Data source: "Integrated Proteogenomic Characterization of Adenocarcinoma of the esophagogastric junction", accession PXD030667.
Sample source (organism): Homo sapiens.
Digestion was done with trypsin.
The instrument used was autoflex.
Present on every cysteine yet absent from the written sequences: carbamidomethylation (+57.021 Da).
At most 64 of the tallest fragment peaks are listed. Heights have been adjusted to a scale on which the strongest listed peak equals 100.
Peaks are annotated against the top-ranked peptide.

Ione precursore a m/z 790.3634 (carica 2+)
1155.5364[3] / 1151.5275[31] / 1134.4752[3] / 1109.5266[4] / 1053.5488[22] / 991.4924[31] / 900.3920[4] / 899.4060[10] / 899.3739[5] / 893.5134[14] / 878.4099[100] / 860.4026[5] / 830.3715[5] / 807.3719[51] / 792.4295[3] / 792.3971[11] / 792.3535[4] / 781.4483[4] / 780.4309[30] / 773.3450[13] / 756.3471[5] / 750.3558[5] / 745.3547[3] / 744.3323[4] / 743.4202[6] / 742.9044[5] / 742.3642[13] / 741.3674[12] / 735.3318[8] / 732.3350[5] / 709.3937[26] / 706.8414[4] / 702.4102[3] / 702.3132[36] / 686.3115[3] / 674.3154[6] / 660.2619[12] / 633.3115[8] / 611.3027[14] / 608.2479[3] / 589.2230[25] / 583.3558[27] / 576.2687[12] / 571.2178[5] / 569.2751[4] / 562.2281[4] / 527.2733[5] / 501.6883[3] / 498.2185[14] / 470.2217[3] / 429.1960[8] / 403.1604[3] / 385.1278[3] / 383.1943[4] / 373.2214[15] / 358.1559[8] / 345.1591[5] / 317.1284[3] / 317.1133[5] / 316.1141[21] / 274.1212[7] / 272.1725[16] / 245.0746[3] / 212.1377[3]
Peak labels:
878.4099,y8
807.3719,y7
702.3132,b6
991.4924,y9
1151.5275,y10
780.4309,y8-H3PO4
583.3558,y5
709.3937,y7-H3PO4
589.2230,b5
1053.5488,y10-H3PO4
316.1141,b3
272.1725,y2
373.2214,y3
893.5134,y9-H3PO4
773.3450,b7
576.2687,y10 2+
741.3674,precursor-H3PO4 2+
899.4060,b9-H3PO4
429.1960,b4
274.1212,internal-IC
674.3154,a6
830.3715,b8
571.2178,b5-H2O
860.4026,y8-H2O
345.1591,internal-CIA
527.2733,y10-H3PO4 2+
732.3350,y6-H2O
750.3558,y6
1109.5266,b11-H3PO4
245.0746,internal-DE
745.3547,a7
Likeliest peptide: ADEICIAGS[+79.9663]PLTPR 0.99
PTMs: phosphorylation on S9 | Mass error: +0.6 ppm | Intensity explained: 75% | Neutral mass: 1578.712 Da | Order not shown by the fragments: A1-E3, P10-L11, P13-R14